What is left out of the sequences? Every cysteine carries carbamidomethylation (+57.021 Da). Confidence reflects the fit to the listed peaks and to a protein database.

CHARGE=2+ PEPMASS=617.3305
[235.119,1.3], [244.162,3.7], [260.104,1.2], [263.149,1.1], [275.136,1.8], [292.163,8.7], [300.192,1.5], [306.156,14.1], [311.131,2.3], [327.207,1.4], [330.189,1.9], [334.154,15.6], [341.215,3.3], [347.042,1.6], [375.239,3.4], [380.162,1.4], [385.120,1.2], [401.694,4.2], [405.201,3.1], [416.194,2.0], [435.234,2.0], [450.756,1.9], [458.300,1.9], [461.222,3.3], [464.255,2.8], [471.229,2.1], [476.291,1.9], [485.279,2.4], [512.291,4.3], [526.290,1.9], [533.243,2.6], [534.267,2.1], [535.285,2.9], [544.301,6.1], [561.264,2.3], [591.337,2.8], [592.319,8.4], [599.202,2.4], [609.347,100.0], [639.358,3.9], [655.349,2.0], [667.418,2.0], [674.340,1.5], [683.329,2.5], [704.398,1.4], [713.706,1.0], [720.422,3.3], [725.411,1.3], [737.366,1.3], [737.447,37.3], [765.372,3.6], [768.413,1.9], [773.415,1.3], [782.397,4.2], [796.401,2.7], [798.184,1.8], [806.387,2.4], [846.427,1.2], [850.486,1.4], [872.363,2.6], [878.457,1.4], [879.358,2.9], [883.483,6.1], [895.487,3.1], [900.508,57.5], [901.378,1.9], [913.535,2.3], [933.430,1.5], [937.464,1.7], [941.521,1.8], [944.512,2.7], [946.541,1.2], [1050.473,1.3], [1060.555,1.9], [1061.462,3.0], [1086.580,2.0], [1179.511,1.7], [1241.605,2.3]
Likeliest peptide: FWYKPHLSR
Confidence: high
Bond coverage: 6 of 8; Protein match: Tensin-2 (TNS2, Q63HR2); Residues: 1139-1147; Organism: Homo sapiens
Labelled peaks: 609.347 [y5], 900.508 [y7], 737.447 [y6], 334.154 [b2], 306.156 [a2], 292.163 [int(YK)], 592.319 [y5-NH3], 883.483 [y7-NH3], 512.291 [y4], 375.239 [y3], 720.422 [y6-NH3], 535.285 [y8-NH3++], 591.337 [y5-H2O], 1086.580 [y8], 435.234 [int(PHLS)], 450.756 [y7++], 235.119 [int(PH)]

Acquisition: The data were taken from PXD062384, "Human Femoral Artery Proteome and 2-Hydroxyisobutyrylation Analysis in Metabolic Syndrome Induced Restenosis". Sampled organism(s): Homo sapiens. For digestion, trypsin was used. Mass spectrometer: timsTOF Pro. Fragments with a clear isotope pattern were recalculated as singly charged ions.